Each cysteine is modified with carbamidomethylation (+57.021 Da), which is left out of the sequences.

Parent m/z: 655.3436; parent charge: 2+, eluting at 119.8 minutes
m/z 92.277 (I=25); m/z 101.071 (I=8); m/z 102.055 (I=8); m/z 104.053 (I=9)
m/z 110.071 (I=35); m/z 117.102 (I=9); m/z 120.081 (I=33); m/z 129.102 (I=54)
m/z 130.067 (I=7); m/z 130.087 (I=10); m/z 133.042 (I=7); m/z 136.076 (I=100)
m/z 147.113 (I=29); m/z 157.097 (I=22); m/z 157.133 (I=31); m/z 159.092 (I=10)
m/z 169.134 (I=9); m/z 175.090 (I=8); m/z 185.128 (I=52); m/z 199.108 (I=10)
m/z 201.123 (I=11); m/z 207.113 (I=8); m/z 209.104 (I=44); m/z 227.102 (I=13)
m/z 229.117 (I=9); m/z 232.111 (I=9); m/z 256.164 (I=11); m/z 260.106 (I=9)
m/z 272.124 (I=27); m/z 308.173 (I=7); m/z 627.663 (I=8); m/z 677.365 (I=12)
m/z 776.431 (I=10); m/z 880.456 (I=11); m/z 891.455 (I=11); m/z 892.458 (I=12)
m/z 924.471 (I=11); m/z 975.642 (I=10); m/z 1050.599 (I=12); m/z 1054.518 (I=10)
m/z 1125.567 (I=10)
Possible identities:
  LAAYDVGCLVTK: 0.99
PTMs: only the fixed ones
Mass error: -1.6 ppm
Intensity explained: 52%
Bonds covered: 6 of 11
Explained peaks: 147.113 = y1 | 677.365 = y6 | 776.431 = y7 | 891.455 = y8 | 1054.518 = y9 | 1125.567 = y10 | 185.128 = b2 | 256.164 = b3 | 129.102 = y1-H2O | 130.087 = y1-NH3 | 157.133 = a2 | 272.124 = internal DVG | 133.042 = Imm-C(cam) | 136.076 = Imm-Y | 892.458 = y8 isotope

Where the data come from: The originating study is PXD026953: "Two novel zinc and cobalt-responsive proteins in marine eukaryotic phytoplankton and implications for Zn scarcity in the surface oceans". Sample details: organism: Thalassiosira pseudonana; strain: CCMP1335; material: whole cells; treatment: zinc added (no cobalt); time: log phase; medium: EDTA-buffered trace metal seawater medium. Protein cleavage by trypsin. Recorded on Q Exactive.